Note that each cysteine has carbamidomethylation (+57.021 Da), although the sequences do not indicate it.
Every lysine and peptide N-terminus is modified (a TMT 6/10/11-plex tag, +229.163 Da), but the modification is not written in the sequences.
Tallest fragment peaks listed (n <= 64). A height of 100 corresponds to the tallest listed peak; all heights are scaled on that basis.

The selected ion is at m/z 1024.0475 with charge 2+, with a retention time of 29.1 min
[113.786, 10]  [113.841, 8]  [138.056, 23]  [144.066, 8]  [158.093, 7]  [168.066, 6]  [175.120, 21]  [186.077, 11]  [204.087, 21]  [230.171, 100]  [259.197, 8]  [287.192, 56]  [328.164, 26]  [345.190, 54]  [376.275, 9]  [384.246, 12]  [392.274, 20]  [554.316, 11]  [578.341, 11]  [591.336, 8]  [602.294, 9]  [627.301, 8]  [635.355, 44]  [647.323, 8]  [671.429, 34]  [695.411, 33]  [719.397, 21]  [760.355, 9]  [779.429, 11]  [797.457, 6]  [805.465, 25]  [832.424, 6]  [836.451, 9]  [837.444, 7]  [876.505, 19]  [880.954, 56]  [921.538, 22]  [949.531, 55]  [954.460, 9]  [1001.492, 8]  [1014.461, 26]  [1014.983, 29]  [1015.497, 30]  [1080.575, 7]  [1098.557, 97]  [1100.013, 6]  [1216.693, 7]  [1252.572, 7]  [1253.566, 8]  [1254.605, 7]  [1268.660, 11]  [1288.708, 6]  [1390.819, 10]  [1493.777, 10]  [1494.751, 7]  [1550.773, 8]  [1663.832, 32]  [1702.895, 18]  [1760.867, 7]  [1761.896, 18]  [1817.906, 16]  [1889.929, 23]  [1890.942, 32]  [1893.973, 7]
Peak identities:
175.120 → y1
345.190 → y3
602.294 → y6
760.355 → y8
1001.492 → y11
1098.557 → y12
1268.660 → y14
1493.777 → y16
1663.832 → y18
832.424 → y18^2+
880.954 → y19^2+
287.192 → b1
384.246 → b2
554.316 → b4
779.429 → b6
836.451 → b7
949.531 → b8
1216.693 → b11
1702.895 → b17
158.093 → y1-17
328.164 → y3-17
259.197 → a1
921.538 → a8
230.171 → tag ion
Peptide: GPP[Oxidation]GPQGLPGLAGTAGEP[Oxidation]GR
Estimated confidence: likely, 75%
Competing matches: something else [long shot, 25%]

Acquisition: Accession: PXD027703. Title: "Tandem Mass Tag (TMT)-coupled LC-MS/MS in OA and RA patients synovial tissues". Sample organism: Homo sapiens. Experimental condition: run type: fraction series; material: synovial tissue; mixed groups: rheumatoid arthritis pools and osteoarthritis pools; extract: high pH reversed-phase peptide fraction. The peptides result from digestion with trypsin. MS instrument: Q Exactive | fragmentation: HCD.